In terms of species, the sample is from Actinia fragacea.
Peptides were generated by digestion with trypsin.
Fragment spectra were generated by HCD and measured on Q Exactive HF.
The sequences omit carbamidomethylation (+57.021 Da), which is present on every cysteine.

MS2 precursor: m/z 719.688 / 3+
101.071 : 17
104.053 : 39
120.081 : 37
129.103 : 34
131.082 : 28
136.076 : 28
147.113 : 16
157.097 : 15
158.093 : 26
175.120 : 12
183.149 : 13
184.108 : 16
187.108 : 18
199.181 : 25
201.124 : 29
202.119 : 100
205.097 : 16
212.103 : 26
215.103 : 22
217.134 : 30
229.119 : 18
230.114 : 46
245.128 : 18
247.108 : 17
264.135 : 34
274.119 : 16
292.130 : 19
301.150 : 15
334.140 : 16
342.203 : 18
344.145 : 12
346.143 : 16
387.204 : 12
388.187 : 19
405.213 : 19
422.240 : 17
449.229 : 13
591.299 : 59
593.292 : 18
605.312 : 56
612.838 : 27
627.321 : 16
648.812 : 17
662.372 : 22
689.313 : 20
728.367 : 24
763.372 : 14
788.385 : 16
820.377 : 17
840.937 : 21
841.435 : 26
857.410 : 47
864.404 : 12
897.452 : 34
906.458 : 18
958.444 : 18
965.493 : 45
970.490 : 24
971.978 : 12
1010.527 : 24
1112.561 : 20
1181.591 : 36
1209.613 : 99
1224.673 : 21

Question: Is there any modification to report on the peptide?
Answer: No, there is none to report.

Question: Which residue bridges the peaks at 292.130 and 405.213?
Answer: Measured gap 113.083 versus residue mass 113.084: a match to leucine or isoleucine (L/I).

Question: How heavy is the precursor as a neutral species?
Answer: The neutral mass is 2156.042 Da, from (m/z − 1.00728) × 3.

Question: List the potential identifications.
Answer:
* QYLLDLDDPNIETHEVSR, probability 0.99

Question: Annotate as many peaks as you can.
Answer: 591.299 = y10++, 857.410 = y7, 1181.591 = y10, 264.135 = a2, 136.076 = imm Y, 158.093 = y1-NH3, 970.490 = y8, 728.367 = y6, 405.213 = b3, 388.187 = b3-NH3, 292.130 = b2, 342.203 = int. LLD, 958.444 = b8-H2O, 820.377 = y14++, 101.071 = a1, 648.812 = y11++, 627.321 = y5, 274.119 = b2-H2O, 387.204 = b3-H2O, 175.120 = y1, 344.145 = int. DLD

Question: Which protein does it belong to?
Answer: Myosin-9-like (LOC116295300, A0A6P8I228, Actinia tenebrosa), residues 12 to 29.

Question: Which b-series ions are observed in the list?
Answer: b2 and b3.

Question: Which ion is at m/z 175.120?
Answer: The peak at m/z 175.120 is the ion y1, which here means the last residue (R), charge 1+.